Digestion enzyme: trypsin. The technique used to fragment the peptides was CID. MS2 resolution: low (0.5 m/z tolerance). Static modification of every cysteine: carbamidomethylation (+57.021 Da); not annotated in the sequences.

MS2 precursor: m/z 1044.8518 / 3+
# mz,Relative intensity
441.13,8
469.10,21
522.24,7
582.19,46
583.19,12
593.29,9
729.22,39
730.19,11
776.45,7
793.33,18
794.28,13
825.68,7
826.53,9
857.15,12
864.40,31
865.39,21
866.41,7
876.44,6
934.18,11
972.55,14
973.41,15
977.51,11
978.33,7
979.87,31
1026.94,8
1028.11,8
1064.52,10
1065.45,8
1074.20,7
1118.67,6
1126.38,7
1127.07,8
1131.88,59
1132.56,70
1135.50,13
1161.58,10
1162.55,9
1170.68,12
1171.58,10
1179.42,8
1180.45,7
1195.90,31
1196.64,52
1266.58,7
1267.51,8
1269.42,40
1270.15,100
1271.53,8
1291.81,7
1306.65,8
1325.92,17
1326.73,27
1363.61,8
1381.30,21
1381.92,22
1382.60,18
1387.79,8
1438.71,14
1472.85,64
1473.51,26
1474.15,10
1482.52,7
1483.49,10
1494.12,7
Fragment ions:
  522.24 y4
  593.29 y5 +A
  793.33 y7 +SL
  864.40 y8 +A
  1064.52 y10 +SI
  1179.42 y11 +D
  1266.58 y12 +S
  1482.52 y14 +TD
  1381.30 y25++
  469.10 b5
  825.68 b15++
  876.44 b16++ +T
  934.18 b17++ +D
  1135.50 b21++
  1170.68 b22++ +A
  441.13 a5
  977.51 y9 or b18++
  865.39 y8 M+1
  1065.45 y10 M+1
  1180.45 y11 M+1
Putative IDs: {"SGINPDDLVFHQLDVTDSDSIASLADFIK": "99%"}
Mods: none
Chemical formula: C138H214N34O49
Precursor error: +1.2 ppm
Share of listed intensity explained: 21%
Bond coverage: 11 of 28
Neutral mass: 3131.534 Da
Residues the ladder does not order: S1-N4, D6-V15, S20-I21, S23-L24, D26-K29